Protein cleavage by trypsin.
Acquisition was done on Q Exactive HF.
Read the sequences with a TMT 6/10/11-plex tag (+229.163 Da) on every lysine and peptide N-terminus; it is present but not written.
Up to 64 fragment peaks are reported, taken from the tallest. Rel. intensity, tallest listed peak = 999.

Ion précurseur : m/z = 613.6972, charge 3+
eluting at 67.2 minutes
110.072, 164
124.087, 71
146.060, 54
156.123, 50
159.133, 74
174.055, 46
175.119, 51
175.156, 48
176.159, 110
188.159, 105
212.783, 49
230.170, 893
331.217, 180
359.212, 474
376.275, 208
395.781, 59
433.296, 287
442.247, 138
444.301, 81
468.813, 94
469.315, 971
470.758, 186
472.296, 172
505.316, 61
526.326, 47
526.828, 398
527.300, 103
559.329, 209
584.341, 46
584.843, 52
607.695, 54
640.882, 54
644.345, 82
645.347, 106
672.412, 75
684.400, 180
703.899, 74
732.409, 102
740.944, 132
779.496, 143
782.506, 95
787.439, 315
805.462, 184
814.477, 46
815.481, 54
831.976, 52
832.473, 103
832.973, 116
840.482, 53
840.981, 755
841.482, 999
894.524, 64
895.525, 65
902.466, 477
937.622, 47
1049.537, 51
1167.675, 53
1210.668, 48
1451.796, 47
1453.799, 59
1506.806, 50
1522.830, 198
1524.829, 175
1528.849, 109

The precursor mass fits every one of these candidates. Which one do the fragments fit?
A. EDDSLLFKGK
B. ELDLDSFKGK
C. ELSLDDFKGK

C

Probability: 99%
Interpreted peaks:
230.170 intact tag
331.217 a1
359.212 b1
376.275 y1
395.781 y3++
433.296 y2
444.301 a2
469.315 y4++
472.296 b2
526.828 y5++
559.329 b3
584.341 y6++
584.843 y6++ isotope
607.695 precursor-H2O+++
640.882 y7++
672.412 b4
684.400 y8++
703.899 b8++
732.409 b9++
740.944 y9++
787.439 b5
902.466 b6
937.622 y4
1049.537 b7
1167.675 y6